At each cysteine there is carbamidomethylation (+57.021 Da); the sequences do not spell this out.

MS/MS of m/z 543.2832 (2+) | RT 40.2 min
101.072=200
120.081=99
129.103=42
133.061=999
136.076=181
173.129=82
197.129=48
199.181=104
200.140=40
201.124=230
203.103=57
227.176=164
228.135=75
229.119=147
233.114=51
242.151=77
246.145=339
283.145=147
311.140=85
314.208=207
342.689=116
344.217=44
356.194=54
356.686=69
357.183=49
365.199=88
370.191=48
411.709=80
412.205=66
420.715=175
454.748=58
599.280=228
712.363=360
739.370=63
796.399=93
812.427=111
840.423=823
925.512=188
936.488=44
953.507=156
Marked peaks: y1 (133.061), y2 (246.145), b5 (599.280), b6 (712.363), b6(2+) (356.686), b7 (840.423), b7(2+) (420.715), b8 (953.507), y2-H2O (228.135), y2-NH3 (229.119), y3-H2O (356.194), b7-H2O(2+) (411.709), b7-NH3(2+) (412.205), b8-NH3 (936.488), a7 (812.427), a8 (925.512), int(LQ) (242.151), int(PRDELQ) (739.370), immonium Q (101.072)
Top candidate: TPRDELQLN (secure)
Mods: none
Theoretical neutral mass: 1084.5513 Da
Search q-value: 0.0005
Termini: one end was not made by the enzyme
Order taken from the database: T1-E5

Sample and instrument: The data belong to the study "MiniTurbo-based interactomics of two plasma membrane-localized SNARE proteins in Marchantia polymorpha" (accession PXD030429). organism=Marchantia polymorpha. Digestion was done with trypsin. These are HCD spectra acquired on Q Exactive.